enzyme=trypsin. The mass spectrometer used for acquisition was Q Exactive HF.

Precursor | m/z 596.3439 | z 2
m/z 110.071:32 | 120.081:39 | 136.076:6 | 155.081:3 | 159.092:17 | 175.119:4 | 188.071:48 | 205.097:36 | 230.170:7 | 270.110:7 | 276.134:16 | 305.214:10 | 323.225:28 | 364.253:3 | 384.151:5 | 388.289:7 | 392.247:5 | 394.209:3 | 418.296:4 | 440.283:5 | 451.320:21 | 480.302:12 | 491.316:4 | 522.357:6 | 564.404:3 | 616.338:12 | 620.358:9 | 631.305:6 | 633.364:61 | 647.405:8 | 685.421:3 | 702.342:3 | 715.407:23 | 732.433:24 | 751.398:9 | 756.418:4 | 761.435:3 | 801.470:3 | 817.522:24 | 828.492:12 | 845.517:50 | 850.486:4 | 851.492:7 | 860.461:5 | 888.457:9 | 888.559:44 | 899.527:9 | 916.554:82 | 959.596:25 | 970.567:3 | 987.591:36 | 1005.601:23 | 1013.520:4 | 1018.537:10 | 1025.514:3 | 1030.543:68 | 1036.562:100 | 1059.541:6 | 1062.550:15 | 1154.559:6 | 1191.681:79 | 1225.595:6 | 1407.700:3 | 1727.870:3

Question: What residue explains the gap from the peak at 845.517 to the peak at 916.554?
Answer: gap=71.037; residue=alanine (A); residue mass=71.037

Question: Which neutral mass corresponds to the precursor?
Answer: 1190.673 Da, found by subtracting 1.00728 from the m/z and multiplying the difference by 2.

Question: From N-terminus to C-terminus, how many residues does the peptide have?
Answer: Length: 8 residues.

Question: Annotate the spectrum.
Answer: 159.092 imm. W, 205.097 y1, 276.134 y2, 305.214 whole tag, 616.338 b3-NH3, 633.364 b3, 715.407 b4-NH3, 732.433 b4, 817.522 a5, 828.492 b5-NH3, 845.517 b5, 888.559 a6, 899.527 b6-NH3, 916.554 b6, 959.596 a7, 970.567 b7-NH3, 987.591 b7, 1191.681 parent

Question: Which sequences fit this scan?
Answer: [TMTpro]-RGDVLAAW 0.98

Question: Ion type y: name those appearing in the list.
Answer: y1 and y2.

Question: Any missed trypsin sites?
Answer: After R1; 1 in total.

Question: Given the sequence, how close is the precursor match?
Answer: The calculated m/z equals 596.3439; accordingly, the error equals 0.0 ppm.

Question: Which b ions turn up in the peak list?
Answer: b3, b4, b5, b6 and b7.